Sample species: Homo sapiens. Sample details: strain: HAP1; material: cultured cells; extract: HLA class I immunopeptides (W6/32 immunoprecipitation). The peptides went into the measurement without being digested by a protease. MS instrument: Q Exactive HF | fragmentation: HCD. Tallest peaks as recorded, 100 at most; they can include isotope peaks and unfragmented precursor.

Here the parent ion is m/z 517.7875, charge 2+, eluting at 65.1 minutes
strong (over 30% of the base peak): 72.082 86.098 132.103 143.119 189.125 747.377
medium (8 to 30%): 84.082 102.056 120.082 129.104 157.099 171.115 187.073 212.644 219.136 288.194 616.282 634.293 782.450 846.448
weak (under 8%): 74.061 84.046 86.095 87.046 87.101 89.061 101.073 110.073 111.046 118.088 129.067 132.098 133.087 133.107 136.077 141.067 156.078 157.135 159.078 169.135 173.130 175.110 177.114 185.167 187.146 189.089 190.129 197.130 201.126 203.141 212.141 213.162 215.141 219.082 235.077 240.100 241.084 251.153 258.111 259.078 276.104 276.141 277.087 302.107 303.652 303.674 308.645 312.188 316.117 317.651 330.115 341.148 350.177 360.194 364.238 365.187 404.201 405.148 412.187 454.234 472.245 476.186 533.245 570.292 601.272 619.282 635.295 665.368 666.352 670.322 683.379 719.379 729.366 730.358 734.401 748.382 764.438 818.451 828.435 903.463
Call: KM(ox)QETLVGL
Conf.: very high
PTMs: oxidation on M2 | Monoisotopic mass: 1033.5478 Da | Intensity explained: 60% | Bond coverage: 7 of 8 | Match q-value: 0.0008 | Species: Homo sapiens | Stretches of unproven order: K1-M2
What each peak is:
mz,ion
72.082,immonium V
74.061,immonium T
84.046,immonium E-H2O
84.082,immonium K-NH3
86.095,immonium L/I
101.073,immonium Q
102.056,immonium E
129.104,int VG-CO
132.103,y1
133.107,y1 isotope
157.099,int VG
171.115,y2-H2O
185.167,int LV-CO
187.146,int TL-CO
189.125,y2
190.129,y2 isotope
197.130,int TL-H2O
212.141,b2-CH4SO
213.162,int LV
215.141,int TL
240.100,int QE-H2O
258.111,int QE
276.104,int M(ox)Q
276.141,b2
288.194,y3
308.645,b5-H2O++
317.651,b5++
365.187,b6-H2O++
404.201,b3
405.148,int M(ox)QE
472.245,int QETL
533.245,b4
570.292,b5-CH4SO
616.282,b5-H2O
634.293,b5
635.295,b5 isotope
683.379,b6-CH4SO
719.379,a6
729.366,b6-H2O
730.358,b6-NH3
747.377,b6
748.382,b6 isotope
782.450,b7-CH4SO
818.451,a7
828.435,b7-H2O
846.448,b7
903.463,b8